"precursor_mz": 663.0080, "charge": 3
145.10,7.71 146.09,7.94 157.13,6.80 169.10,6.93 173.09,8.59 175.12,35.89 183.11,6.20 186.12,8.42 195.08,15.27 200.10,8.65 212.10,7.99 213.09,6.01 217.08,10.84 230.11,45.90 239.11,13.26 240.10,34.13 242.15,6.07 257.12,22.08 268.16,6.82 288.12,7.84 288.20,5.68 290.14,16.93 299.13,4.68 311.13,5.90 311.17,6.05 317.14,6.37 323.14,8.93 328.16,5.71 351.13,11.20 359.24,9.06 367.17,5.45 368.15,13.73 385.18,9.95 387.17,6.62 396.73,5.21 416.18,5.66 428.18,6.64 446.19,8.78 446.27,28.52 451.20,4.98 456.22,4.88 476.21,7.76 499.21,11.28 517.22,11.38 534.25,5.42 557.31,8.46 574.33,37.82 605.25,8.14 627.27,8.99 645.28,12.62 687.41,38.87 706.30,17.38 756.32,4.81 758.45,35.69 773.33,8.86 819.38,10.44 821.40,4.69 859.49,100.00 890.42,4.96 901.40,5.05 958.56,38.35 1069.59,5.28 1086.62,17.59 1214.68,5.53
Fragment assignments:
y1 +R: 175.12
y2 +L: 288.20
y3 +A: 359.24
y4 +S: 446.27
y5 +Q: 574.33
y6 +L: 687.41
y7 +A: 758.45
y8 +T: 859.49
y9 +V: 958.56
y10 +Q: 1086.62
y11 +Q: 1214.68
b2 +TQ: 230.11
b3 +S: 317.14
b4 +E: 446.19
b5 +A: 517.22
b6 +Q: 645.28
b7 +Q: 773.33
b8 +Q: 901.40
y5-NH3: 557.31
y10-NH3: 1069.59
b2-H2O: 212.10
b2-NH3: 213.09
b3-H2O: 299.13
b4-H2O: 428.18
b5-H2O: 499.21
b6-H2O: 627.27
int TA-CO: 145.10
int TA: 173.09
int AQ: 200.10
int SE: 217.08
int LQ: 242.15
int QQ: 257.12
int SEA: 288.12
int AQQ: 328.16
int QQQ: 385.18
int QSEA: 416.18
int AQQQ: 456.22
Candidate: TQSEAQQQQVTALQSALR - 99%
Modifications: none
Chemical formula: C81H139N27O31
Monoisotopic mass: 1986.0130 Da
Error: -5.5 ppm
Backbone bonds with an ion: 16 of 17
Likely also present: IGKPAVEPMATALTEADDR (3+, m/z 662.33): y2 290.14, y4 476.21, y5 605.25, y6 706.30, y7 819.38, y8 890.42

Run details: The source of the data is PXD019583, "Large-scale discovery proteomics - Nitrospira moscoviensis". Taxonomy: Nitrospira moscoviensis. Sample conditions: run type: fraction series; strain: M-1; genome: NZ_CP011801.1; material: cells; medium: NOB mineral salts medium with nitrite; setting: membrane bioreactor, steady state; extract: soluble protein fraction, high pH reversed-phase fractionated; fraction: high pH fraction 4. Proteolysis: trypsin. What were the spectra measured on? Q Exactive.